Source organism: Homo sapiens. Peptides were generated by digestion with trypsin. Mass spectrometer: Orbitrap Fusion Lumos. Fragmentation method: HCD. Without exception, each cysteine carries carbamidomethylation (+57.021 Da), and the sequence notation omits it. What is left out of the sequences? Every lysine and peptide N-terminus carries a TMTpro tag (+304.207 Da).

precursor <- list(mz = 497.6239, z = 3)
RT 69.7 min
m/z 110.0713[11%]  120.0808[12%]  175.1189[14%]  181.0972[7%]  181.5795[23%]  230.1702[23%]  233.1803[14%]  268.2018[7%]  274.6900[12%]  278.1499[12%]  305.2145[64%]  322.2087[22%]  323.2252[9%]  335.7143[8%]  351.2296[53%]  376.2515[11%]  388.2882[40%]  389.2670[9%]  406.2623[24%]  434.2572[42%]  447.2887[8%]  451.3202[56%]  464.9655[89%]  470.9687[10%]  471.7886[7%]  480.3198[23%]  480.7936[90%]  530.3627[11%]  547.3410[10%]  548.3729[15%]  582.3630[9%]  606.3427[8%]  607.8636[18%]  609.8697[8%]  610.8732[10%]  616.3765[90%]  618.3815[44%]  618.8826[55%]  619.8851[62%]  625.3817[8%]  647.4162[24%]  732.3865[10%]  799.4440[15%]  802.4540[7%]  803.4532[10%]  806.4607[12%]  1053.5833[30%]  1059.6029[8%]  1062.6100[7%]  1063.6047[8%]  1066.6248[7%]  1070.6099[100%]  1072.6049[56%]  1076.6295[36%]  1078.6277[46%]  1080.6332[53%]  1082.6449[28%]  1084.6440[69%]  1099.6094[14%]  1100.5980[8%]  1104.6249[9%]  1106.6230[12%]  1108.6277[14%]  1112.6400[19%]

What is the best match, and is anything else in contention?
ELS[Phospho]LGRK
Confidence in the match: strong
Other possibilities: EIS[Phospho]IGRK (very weak)

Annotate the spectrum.
cleaved tag = 305.2145, y4++ = 389.2670, a1+ = 406.2623, b1+ = 434.2572, y1+ = 451.3202, precursor-H3PO4+++ = 464.9655, b6-H3PO4++ = 471.7886, y6-H3PO4++ = 480.3198, b2+ = 547.3410, y3-NH3+ = 647.4162

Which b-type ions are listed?
b1 and b2.

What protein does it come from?
Scavenger receptor class F member 2 (SCARF2, Q96GP6), residues 481 to 487 (shared; other genes: 1).

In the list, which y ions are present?
y1 and y4.

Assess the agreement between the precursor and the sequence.
The error is -1.1 ppm relative to the theoretical m/z of 497.6244.